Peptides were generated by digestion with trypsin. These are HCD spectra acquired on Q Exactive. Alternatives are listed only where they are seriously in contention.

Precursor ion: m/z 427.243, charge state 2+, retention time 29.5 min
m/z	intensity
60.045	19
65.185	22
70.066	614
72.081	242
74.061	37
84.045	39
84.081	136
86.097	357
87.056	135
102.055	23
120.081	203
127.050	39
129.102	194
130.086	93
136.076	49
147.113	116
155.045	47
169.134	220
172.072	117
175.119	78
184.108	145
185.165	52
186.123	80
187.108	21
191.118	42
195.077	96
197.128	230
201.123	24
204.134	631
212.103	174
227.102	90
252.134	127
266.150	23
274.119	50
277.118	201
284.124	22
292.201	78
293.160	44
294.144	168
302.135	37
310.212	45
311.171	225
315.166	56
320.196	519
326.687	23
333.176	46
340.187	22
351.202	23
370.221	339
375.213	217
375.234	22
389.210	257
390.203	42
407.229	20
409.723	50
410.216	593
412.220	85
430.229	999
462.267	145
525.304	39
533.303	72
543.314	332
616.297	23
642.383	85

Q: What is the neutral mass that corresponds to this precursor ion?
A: 852.471 Da, where the mass equals 2 times (m/z − 1.00728).

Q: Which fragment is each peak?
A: {"y(1) +K": 147.11, "y(2) +G": 204.13, "y(3) +E": 333.18, "y(4) +P": 430.23, "y(5) +I": 543.31, "y(6) +V": 642.38, "y(7)++ +P": 370.22, "b(2) +NP": 212.10, "b(3) +V": 311.17, "y(1)-H2O": 129.10, "y(1)-NH3": 130.09, "y(2)-H2O": 186.12, "y(2)-NH3": 187.11, "y(3)-H2O": 315.17, "y(4)-H2O": 412.22, "y(5)-H2O": 525.30, "b(2)-NH3": 195.08, "b(3)-H2O": 293.16, "b(3)-NH3": 294.14, "b(4)-NH3": 407.23, "a(1)": 87.06, "a(2)": 184.11, "PV-CO internal": 169.13, "PV internal": 197.13, "PE internal": 227.10, "PEG internal": 284.12, "PVI internal": 310.21, "IPE internal": 340.19, "imm(P)": 70.07, "imm(V)": 72.08, "imm(E-H2O)": 84.05, "imm(K-NH3)": 84.08, "imm(L/I)": 86.10, "imm(E)": 102.06}

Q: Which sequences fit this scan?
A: NPVIPEGK
Chance of being right: 0.99
Close rivals: none in contention

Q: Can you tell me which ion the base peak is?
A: The annotation at m/z 430.229 is y(4), which stands for the last 4 residues (PEGK), charge 1+.

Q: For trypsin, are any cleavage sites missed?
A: No missed sites.

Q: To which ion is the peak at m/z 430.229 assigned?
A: m/z 430.229 is due to y(4), that is, the last 4 residues (PEGK), charge 1+.

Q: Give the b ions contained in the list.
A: b2 and b3.